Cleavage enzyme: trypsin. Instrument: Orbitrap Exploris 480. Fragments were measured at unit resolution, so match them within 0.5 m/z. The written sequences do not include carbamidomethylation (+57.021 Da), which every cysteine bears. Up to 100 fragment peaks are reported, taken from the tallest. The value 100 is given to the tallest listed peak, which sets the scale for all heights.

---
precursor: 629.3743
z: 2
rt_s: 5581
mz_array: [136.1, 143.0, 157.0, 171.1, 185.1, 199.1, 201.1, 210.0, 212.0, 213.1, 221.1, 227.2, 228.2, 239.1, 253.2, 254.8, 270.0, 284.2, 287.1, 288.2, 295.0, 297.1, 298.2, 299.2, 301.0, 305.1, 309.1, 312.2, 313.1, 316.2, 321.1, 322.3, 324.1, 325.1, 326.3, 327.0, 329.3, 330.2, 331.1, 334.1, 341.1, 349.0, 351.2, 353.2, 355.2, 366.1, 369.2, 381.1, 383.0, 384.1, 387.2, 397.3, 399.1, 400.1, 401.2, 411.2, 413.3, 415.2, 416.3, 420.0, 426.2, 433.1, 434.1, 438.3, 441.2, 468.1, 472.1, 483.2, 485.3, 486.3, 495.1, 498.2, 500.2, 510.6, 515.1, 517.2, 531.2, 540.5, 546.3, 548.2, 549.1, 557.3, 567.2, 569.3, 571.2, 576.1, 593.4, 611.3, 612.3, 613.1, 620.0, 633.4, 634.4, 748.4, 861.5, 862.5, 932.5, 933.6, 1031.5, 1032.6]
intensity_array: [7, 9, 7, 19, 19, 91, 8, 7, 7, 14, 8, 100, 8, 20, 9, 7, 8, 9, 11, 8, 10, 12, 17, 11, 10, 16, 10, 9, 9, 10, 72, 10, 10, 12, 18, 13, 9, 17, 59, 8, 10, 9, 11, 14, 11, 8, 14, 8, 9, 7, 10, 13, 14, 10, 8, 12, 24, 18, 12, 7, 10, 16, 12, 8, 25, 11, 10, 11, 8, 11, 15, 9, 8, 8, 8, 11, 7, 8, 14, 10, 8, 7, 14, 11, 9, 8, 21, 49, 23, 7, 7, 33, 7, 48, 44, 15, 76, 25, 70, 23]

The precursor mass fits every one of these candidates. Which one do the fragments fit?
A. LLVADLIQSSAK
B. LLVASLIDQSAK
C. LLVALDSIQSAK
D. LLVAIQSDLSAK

Choice C, LLVALDSIQSAK. b and y ions matched in the spectrum: 8 for A, 10 for B, 12 for C and 10 for D.

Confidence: 0.99
Fragment assignments: y3 +SAK at 305.1, y4 +Q at 433.1, y5 +I at 546.3, y6 +S at 633.4, y7 +D at 748.4, y8 +L at 861.5, y9 +A at 932.5, y10 +V at 1031.5, b2 +LL at 227.2, b3 +V at 326.3, b4 +A at 397.3, y2-NH3 at 201.1, y4-H2O at 415.2, a2 at 199.1, a3 at 298.2, a4 at 369.2, y6 13C at 634.4, y8 13C at 862.5, y9 13C at 933.6, y10 13C at 1032.6